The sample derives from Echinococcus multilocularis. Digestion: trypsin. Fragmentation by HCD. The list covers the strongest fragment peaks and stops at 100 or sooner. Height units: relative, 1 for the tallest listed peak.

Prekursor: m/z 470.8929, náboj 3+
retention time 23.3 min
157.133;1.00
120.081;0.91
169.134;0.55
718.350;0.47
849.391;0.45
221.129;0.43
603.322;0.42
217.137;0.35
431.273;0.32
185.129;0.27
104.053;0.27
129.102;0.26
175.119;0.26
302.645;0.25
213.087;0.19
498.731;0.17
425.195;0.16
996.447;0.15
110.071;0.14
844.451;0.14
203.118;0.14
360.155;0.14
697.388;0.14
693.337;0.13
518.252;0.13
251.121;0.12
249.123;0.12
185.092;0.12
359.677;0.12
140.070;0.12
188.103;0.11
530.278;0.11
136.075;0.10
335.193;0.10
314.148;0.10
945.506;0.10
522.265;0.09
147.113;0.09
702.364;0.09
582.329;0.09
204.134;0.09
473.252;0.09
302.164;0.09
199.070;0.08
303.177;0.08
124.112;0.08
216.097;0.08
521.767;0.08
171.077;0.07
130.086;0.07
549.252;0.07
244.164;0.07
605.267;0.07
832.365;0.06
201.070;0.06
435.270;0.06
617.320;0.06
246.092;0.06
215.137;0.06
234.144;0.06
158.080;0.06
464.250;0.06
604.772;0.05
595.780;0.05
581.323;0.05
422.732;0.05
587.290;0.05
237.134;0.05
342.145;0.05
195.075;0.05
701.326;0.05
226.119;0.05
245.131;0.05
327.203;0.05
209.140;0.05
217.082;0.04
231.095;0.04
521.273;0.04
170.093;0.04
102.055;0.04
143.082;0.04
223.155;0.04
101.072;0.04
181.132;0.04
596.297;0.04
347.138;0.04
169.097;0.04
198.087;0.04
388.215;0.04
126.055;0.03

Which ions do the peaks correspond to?
157.133 a2
120.081 imm(F)
718.350 y6
849.391 y7
221.129 internal TF-CO
603.322 y5
431.273 y3
185.129 b2
104.053 imm(M)
175.119 y1
213.087 internal ET-H2O
498.731 y8++
425.195 y7++
996.447 y8
693.337 b6
249.123 internal TF
359.677 y6++
302.164 y5++
303.177 y2
549.252 y9++
605.267 y10-NH3++
832.365 y7-NH3
604.772 y10-H2O++
701.326 y6-NH3
231.095 internal ET
102.055 imm(E)
101.072 imm(Q)

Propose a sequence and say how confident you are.
ALETFMDGDKQR
Confidence: very strong

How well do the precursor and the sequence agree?
Theory gives m/z 470.8942; the error is then -2.9 ppm.

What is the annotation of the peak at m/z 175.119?
The peak at m/z 175.119 comes from y1, that is, the last residue (R), charge 1+.

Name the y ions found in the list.
y1, y2, y3, y5, y6, y7, y8 and y9.

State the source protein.
Major vault protein (EmuJ_000142500, M5A7J4), residues 339 to 350 (not unique: other genes encoding it, 1).